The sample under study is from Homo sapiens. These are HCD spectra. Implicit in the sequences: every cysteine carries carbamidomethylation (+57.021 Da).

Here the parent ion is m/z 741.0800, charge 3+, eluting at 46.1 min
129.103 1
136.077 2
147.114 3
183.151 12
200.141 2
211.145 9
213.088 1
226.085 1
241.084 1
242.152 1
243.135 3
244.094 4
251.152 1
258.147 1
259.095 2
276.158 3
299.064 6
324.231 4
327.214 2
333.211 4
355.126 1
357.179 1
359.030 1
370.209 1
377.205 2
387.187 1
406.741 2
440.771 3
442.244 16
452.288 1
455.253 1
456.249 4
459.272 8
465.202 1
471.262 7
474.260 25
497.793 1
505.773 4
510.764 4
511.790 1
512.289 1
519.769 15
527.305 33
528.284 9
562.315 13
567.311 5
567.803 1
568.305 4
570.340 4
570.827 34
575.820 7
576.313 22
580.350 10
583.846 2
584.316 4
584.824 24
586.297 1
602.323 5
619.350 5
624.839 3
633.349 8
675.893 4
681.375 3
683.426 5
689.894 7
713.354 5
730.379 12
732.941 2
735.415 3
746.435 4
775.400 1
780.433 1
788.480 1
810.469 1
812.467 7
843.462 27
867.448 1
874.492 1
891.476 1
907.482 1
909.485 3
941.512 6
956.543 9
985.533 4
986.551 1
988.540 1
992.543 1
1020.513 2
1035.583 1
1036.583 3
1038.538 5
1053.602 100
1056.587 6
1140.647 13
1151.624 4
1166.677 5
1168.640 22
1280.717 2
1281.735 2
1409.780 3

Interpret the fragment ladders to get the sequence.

Since the precursor at m/z 741.0800 has charge 3+, its neutral mass is 2220.218 Da.

Beginning at water plus a proton (19.018), read the y ions from the C-terminus:
y1 147.114: +128.096 = K
y2 276.158: +129.044 = E
y3 377.205: +101.047 = T
y4 474.260: +97.055 = P
y5 602.323: +128.063 = Q
y6 730.379: +128.056 = Q
y7 843.462: +113.083 = L/I
y8 956.543: +113.081 = L/I
y9 1053.602: +97.059 = P
y10 1166.677: +113.075 = L/I
y12 1409.780: +243.103 = a gap (could be D + K, or D + Q, or E + N, or G + W, in either order)
From: last y ion; to: whole peptide (MH+); difference: 811.45 = an unassigned stretch

b-ion ladder, read starting at the N-terminus, from a single proton (1.007):
b ion 327.214: +326.207 = an unassigned stretch
b ion 442.244: +115.030 = D
b ion 570.340: +128.096 = K
b ion 683.426: +113.086 = L/I
b ion 812.467: +129.041 = E
b ion 941.512: +129.045 = E
b ion 1168.640: +227.128 = a gap (could be A + R, or L/I + N, or Q + V, in either order)

b 941.512 plus y 1166.677 differs from the neutral mass plus two protons by 114.04 = N

Combined: (326.207 Da)DKLEENLPLLQQPTEK. These steps give only the mass of each gap. Each L may be isoleucine.

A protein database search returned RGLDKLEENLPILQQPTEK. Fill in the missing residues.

326.207 = RGL (calculated 326.207)
Total: 2220.211 Da calculated, 2220.218 Da from the precursor.

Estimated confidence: 99%
Assignments: y9 1053.60 | y9^2 527.31 | y7 843.46 | y4 474.26 | b10^2 584.82 | b10-NH3^2 576.31 | b10 1168.64 | b4 442.24 | b9-NH3^2 519.77 | a10 1140.65 | LP-CO internal 183.15 | y6 730.38 | PILQQ internal 580.35 | y8 956.54 | LP internal 211.15 | b9^2 528.28 | b11^2 633.35 | b10-H2O^2 575.82 | b12^2 689.89 | b8^2 471.26 | b7 812.47 | b8 941.51 | y6-NH3 713.35 | y5 602.32 | b6 683.43 | b9-NH3 1038.54 | y10 1166.68 | y4-H2O 456.25 | b5 570.34 | b10-NH3 1151.62 | b6-H2O^2 333.21 | b13^2 746.44 | EN internal 244.09 | LPI internal 324.23 | y9-NH3 1036.58 | b12-NH3^2 681.38 | y1 147.11 | precursor-NH3^3 735.42 | LE internal 243.14 | y2 276.16 | y12 1409.78 | b11-NH3^2 624.84 | EE internal 259.10 | b7^2 406.74 | y10^2 583.85 | b3 327.21 | y3 377.21 | b15^2 874.49 | PILQ internal 452.29 | y1-H2O 129.10 | y9-H2O 1035.58 | b14^2 810.47 | EE-H2O internal 241.08 | LQQ internal 370.21 | LQ internal 242.15 | EN-H2O internal 226.09 | y6-NH3^2 357.18 | y2-H2O 258.15